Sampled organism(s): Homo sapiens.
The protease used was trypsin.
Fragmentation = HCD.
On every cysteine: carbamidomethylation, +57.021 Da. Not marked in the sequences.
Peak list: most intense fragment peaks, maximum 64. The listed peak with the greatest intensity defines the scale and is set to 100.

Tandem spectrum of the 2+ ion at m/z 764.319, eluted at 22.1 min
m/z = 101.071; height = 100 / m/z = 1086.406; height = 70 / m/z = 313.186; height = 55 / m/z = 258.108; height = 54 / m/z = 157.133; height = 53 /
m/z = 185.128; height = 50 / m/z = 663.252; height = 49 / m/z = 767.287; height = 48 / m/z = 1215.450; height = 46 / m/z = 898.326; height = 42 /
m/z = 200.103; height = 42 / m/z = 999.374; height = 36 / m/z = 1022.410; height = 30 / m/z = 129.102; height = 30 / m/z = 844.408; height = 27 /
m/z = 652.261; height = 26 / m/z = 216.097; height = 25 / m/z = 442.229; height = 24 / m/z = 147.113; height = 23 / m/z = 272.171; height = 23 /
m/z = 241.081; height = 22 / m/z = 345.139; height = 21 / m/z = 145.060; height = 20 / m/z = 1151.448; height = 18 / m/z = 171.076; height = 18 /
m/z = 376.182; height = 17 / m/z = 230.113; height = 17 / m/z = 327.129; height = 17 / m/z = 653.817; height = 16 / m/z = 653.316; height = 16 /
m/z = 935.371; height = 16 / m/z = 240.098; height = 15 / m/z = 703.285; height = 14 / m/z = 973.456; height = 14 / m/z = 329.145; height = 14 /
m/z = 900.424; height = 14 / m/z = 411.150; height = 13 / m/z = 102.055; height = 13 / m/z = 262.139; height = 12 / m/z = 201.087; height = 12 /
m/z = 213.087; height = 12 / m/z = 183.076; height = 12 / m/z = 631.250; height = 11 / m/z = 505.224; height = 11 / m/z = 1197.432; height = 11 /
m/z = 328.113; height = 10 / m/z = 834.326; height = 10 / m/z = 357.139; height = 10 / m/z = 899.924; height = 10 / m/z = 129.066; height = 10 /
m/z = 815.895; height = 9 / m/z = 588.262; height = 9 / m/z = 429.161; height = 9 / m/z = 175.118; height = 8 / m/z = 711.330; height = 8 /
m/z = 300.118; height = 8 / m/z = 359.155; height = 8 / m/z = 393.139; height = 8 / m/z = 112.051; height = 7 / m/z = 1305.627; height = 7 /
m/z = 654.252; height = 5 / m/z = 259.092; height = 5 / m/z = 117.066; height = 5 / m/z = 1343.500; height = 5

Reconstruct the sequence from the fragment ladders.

The neutral mass is 1526.623 Da for the 2+ precursor at m/z 764.319.

The y ladder begins at 19.018 (water plus a proton) and is read from the C-terminus:
y1 147.113: +128.095 = K
y2 262.139: +115.026 = D
y3 376.182: +114.043 = N
y4 505.224: +129.042 = E
y5 652.261: +147.037 = M(+15.99)
y6 767.287: +115.026 = D
y7 898.326: +131.039 = M
y8 999.374: +101.048 = T
y9 1086.406: +87.032 = S
y10 1215.450: +129.044 = E
y11 1343.500: +128.050 = Q
From the last y ion up to MH+: 184.13 = a gap consistent with A + L/I

The b-ion series, read from the N-terminus, with a start of 1.007 (one proton):
b2 185.128: +184.121 = a gap consistent with A + L/I
b3 313.186: +128.058 = Q
b4 442.229: +129.043 = E

These steps get as far as {184.121}QESTMDM[Oxidation]ENDK, leaving the gaps open.

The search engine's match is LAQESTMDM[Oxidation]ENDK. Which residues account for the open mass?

LA accounts for the 184.121 gap (calc. 184.121).
The whole peptide comes to 1526.623 Da, against 1526.623 measured.

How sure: near certain, 99%
Peaks accounted for: Imm-Q = 101.071, Imm-E = 102.055, y1-H2O = 129.102, y1 = 147.113, a2 = 157.133, b2 = 185.128, AQ internal = 200.103, QE-CO internal = 230.113, QE-H2O internal = 240.098, QE internal = 258.108, y2 = 262.139, b3 = 313.186, QES-H2O internal = 327.129, AQE internal = 329.145, QES internal = 345.139, y3-NH3 = 359.155, y3 = 376.182, b4 = 442.229, y4 = 505.224, y5-CH4SO = 588.262, y5 = 652.261, y11-H2O++ = 663.252, y6-CH4SO = 703.285, y6 = 767.287, y7-CH4SO = 834.326, y7 = 898.326, y8-CH4SO = 935.371, y8 = 999.374, y9-CH4SO = 1022.410, y9 = 1086.406, y10-CH4SO = 1151.448, y10-H2O = 1197.432, y10 = 1215.450, y11 = 1343.500